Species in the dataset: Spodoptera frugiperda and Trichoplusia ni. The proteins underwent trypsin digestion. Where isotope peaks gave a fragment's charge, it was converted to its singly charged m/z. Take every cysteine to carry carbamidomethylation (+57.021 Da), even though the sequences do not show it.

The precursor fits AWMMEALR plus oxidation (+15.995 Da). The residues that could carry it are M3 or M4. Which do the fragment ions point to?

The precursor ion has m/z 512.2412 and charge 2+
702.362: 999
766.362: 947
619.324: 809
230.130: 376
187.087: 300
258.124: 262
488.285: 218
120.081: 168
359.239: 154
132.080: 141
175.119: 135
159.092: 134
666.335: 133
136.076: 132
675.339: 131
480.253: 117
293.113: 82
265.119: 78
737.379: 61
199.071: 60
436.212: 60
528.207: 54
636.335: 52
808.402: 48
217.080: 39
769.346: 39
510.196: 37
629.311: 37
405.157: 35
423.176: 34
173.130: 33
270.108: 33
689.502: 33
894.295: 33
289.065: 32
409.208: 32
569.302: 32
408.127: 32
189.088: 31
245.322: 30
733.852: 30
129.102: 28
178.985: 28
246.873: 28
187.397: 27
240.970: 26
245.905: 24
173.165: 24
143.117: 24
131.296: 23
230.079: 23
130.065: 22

The modification resides on M3; written in full, AWM(ox)MEALR. b3 at 405.157 and y5 at 619.324 will fit M3 but will not fit M4.

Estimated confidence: firm
Matched peaks:
702.362  y6-CH4SO
766.362  y6
619.324  y5
230.130  a2
258.124  b2
488.285  y4
359.239  y3
175.119  y1
159.092  imm. W
405.157  b3
408.127  M(ox)ME internal